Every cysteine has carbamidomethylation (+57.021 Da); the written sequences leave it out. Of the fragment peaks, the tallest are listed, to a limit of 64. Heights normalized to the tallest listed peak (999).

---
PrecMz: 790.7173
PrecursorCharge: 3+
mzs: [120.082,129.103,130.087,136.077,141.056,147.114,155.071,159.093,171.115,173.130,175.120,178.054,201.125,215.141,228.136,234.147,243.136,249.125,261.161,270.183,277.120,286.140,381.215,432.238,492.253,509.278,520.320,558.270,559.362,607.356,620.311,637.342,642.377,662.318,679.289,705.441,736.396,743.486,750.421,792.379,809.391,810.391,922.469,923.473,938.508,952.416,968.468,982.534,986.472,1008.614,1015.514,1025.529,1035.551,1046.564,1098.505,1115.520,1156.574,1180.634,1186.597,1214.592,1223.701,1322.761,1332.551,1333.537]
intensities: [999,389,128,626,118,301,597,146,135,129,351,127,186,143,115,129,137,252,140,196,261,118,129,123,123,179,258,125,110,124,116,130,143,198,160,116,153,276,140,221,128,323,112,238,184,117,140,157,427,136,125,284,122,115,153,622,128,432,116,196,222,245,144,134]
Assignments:
120.082	imm F
129.103	y1-H2O
130.087	y1-NH3
147.114	y1
228.136	LGG internal
234.147	y2
381.215	y3
432.238	b3
492.253	y4-NH3
509.278	y4
558.270	b10++
620.311	y5-NH3
637.342	y5
642.377	b5
750.421	y6
938.508	y8
968.468	b9-H2O
986.472	b9
1025.529	y9
1098.505	b10-NH3
1115.520	b10
1156.574	y10
1186.597	a11
1214.592	b11
Call: QRFPLGGDDEVMSSTLQQFSK [almost certain]
PTMs: none; Formula: C102H160N28O35S; Theoretical neutral mass: 2369.1322 Da; Precursor mass error: -0.9 ppm; Explained intensity: 41%; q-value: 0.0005; Protein match: DCC-interacting protein 13-alpha (APPL1, Q9UKG1); Residues: 71-91; Species: Homo sapiens; Order not fixed by the main ion series: Q1-F3, P4-L5, G6-D9, S14-T15

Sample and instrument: The origin of the sample is Homo sapiens. Experimental condition: strain: Jurkat clone E6-1; material: cells; medium: RPMI-1640 with 10% FBS. The digestion used trypsin. MS instrument: Q Exactive. Where isotope peaks gave a fragment's charge, it was converted to its singly charged m/z.